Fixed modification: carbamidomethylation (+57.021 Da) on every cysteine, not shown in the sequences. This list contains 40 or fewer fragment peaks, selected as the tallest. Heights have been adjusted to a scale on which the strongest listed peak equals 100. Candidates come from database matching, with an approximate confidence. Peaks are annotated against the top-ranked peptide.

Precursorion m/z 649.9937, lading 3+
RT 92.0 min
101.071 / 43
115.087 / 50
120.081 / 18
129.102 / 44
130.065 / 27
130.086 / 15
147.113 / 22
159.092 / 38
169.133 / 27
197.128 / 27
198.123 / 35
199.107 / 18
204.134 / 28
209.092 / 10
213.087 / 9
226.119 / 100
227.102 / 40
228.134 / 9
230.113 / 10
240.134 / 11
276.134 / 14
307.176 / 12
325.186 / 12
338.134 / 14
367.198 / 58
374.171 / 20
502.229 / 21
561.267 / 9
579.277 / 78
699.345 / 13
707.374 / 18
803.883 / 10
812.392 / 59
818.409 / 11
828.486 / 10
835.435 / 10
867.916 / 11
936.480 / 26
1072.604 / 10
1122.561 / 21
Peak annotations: y1 +K 147.113 | y2 +G 204.134 | y3 +Y 367.198 | y5 +PD 579.277 | y6 +K 707.374 | y7 +Q 835.435 | y8 +T 936.480 | y9 +W 1122.561 | y11²⁺ +FQ 699.345 | y13²⁺ +PE 812.392 | b2 +VP 197.128 | b3 +Q 325.186 | y1-H2O 129.102 | y1-NH3 130.086 | y5-H2O 561.267 | y7-NH3 818.409 | y13-NH3²⁺ 803.883 | y14-NH3²⁺ 867.916 | b3-H2O 307.176 | a2 169.133 | PQ-CO internal 198.123 | PE-CO internal 199.107 | PE-H2O internal 209.092 | PD internal 213.087 | PQ internal 226.119 | PE internal 227.102 | TQ internal 230.113 | FQ internal 276.134 | PEF internal 374.171 | QPEF internal 502.229 | imm Q 101.071 | imm F 120.081 | imm W 159.092
What it could be:
* VPQPEFQWTQKPDYGK	0.99
Formula: C91H130N22O26; Calculated monoisotopic mass: 1946.9527 Da; Mass error: +3.4 ppm; Explained intensity: 87%; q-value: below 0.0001; Organism: Chlamydomonas reinhardtii; Neutral mass: 1946.959 Da; Stretches of unproven order: V1-P2, P4-E5, F6-Q7, P12-D13

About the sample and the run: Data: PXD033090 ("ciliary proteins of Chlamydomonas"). The sample material stems from Chlamydomonas reinhardtii. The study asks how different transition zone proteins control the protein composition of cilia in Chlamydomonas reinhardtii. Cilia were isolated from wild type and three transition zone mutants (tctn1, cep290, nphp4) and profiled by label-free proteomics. Experimental condition: strain: 21gr (CC-1690, mt+); genotype: wild type; material: cilia. Enzyme: trypsin. MS/MS on Q Exactive HF, fragmentation by HCD.